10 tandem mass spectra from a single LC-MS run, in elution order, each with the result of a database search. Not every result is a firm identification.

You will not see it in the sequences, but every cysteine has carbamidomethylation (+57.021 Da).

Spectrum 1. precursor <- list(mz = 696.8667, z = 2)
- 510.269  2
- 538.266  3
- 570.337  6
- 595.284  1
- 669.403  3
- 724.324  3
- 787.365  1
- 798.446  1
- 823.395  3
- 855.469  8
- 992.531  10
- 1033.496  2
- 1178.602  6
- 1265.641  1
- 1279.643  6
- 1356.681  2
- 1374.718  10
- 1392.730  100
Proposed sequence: NLSEVRVGAEYR, probability 60%; alternatively none of these, probability 40%
Marked peaks: 538.27 -> y4, 595.28 -> y5, 798.45 -> b7, 855.47 -> b8, 1392.73 -> precursor

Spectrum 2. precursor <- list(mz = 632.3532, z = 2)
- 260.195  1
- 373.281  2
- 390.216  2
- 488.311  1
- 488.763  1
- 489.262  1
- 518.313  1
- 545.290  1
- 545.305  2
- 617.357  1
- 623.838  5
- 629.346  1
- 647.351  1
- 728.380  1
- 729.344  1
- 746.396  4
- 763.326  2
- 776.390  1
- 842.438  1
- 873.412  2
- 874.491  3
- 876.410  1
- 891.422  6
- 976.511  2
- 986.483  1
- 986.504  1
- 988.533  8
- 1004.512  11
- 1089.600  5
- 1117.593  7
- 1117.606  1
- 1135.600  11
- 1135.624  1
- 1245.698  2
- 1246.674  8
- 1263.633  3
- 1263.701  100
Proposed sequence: no reliable match

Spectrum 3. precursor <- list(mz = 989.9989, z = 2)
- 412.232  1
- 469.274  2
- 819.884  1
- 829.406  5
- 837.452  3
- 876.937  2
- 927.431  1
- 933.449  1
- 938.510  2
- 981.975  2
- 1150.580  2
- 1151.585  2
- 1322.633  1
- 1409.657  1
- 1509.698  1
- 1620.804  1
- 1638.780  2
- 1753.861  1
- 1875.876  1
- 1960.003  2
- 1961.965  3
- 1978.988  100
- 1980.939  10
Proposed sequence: not identified

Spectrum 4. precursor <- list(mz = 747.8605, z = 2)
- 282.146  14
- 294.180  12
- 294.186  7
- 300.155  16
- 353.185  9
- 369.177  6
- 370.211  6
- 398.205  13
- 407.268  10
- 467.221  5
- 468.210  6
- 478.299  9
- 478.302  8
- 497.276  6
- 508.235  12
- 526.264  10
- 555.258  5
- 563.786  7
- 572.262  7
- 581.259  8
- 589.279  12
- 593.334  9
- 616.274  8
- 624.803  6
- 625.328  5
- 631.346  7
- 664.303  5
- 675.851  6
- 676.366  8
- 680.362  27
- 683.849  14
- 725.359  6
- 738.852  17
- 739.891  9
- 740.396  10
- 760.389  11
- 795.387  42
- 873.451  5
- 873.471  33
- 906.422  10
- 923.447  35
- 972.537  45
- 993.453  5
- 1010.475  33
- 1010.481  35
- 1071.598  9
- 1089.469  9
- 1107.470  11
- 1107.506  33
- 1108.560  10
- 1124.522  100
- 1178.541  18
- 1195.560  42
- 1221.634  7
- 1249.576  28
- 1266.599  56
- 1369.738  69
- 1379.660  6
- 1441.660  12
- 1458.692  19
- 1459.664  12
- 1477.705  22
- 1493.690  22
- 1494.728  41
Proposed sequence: no confident match
Several fragments fit a peptide of similar m/z: QVAANSQDSDALFK [z=2] - 294.18 -> y2, 370.21 -> b4, 407.27 -> y3, 478.30 -> y4, 680.36 -> y6, 795.39 -> y7, 923.45 -> y8, 1010.48 -> y9, 1124.52 -> y10, 1195.56 -> y11, 1266.60 -> y12

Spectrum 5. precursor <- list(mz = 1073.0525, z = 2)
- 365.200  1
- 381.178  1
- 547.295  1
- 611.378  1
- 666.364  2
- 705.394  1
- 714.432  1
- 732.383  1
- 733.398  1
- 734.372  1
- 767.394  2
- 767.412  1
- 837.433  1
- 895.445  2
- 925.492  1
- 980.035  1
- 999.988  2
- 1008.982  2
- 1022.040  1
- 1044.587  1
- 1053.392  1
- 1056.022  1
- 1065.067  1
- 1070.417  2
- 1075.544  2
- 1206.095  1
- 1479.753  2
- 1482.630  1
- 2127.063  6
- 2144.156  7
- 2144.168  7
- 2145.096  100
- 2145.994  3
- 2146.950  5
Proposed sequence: no confident match

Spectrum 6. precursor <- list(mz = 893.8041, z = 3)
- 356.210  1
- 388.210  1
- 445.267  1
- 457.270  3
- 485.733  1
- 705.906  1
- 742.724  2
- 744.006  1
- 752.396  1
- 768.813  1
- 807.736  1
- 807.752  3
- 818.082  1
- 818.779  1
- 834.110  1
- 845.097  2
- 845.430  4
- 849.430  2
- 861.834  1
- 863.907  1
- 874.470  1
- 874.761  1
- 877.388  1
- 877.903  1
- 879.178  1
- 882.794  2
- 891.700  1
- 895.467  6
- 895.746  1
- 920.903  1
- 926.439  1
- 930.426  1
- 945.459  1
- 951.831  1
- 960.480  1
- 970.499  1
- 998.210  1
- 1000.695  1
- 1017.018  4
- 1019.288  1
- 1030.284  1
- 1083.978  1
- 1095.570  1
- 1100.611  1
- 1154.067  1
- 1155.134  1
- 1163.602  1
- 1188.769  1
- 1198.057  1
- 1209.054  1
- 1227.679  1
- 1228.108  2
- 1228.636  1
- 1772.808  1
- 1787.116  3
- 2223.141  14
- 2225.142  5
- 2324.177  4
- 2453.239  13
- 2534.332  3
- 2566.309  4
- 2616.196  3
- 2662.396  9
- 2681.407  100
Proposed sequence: none found

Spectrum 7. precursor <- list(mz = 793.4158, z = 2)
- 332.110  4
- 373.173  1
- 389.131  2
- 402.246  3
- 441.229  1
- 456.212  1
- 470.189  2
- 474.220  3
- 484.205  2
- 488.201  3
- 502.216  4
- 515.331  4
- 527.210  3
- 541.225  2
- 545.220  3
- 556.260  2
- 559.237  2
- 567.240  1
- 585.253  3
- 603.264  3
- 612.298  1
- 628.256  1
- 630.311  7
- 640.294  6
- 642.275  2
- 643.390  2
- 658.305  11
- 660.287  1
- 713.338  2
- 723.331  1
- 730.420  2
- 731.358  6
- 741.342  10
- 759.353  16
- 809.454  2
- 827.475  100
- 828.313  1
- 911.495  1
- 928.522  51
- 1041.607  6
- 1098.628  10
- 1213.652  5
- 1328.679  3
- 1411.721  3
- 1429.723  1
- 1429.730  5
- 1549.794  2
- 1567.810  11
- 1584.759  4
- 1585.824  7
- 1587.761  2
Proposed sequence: no confident match

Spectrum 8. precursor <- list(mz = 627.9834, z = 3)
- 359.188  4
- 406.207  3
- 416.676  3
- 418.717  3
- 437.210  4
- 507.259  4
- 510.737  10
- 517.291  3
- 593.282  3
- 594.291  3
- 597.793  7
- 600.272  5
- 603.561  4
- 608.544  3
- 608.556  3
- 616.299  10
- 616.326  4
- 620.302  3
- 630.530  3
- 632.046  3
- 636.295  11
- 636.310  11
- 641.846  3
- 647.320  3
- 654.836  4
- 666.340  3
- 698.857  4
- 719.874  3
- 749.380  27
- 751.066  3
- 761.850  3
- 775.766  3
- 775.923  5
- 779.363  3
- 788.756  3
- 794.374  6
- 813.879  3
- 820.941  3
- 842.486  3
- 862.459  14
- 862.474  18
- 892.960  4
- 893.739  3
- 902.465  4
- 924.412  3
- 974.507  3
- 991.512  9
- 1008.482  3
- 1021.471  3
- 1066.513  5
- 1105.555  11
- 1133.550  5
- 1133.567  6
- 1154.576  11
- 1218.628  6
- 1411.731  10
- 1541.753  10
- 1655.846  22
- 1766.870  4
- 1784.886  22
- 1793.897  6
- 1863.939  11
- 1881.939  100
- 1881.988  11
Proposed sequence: none found

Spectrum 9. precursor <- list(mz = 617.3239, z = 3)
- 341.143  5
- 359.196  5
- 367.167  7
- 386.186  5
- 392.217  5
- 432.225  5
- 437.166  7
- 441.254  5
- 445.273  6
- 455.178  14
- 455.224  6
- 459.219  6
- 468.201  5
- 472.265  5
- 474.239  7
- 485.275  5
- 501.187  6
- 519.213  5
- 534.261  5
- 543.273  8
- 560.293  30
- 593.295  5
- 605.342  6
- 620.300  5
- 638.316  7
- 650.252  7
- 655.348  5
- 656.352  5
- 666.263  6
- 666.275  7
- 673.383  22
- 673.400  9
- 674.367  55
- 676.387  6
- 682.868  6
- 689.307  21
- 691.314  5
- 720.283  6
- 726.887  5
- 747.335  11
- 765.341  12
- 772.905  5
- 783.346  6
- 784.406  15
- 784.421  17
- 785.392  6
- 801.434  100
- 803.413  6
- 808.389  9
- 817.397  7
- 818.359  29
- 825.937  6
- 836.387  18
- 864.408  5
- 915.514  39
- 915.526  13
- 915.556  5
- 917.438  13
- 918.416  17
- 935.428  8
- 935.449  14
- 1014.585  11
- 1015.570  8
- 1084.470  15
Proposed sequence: no reliable match

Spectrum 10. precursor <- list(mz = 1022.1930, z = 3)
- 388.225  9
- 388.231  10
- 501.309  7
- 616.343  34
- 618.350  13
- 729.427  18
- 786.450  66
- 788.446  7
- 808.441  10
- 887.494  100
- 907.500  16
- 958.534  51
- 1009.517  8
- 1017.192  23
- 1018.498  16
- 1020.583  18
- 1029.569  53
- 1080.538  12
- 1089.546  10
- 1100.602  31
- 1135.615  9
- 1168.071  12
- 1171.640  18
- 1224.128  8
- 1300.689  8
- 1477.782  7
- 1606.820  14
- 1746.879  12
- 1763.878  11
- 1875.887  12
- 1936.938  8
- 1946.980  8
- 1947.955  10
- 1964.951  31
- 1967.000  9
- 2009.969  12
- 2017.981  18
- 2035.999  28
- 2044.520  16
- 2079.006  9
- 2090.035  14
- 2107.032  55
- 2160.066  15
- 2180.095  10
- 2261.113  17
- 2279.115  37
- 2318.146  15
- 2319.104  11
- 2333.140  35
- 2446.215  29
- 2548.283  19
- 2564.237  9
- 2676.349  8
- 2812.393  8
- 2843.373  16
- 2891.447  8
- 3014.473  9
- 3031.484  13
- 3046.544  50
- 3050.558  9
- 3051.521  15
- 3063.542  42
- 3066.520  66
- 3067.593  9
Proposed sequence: FKLFPNASVQYNLMNQVYVAANYNKK, probability 50%; alternatively none of these, probability 50%
Marked peaks: 616.34 -> b5-NH3, 808.44 -> y7, 887.49 -> b8-H2O, 907.50 -> y8, 1080.54 -> y18++, 2160.07 -> y18, 2318.15 -> y20, 2676.35 -> b23

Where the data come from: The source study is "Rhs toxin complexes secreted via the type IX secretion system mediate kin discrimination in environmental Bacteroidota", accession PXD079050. The specimen is from Chryseobacterium nematophagum. Experimental condition: material: culture supernatant (secreted proteins); genotype: wild type; time: overnight culture; extract: TCA precipitation. Peptides were generated by digestion with trypsin. Spectra from timsTOF HT.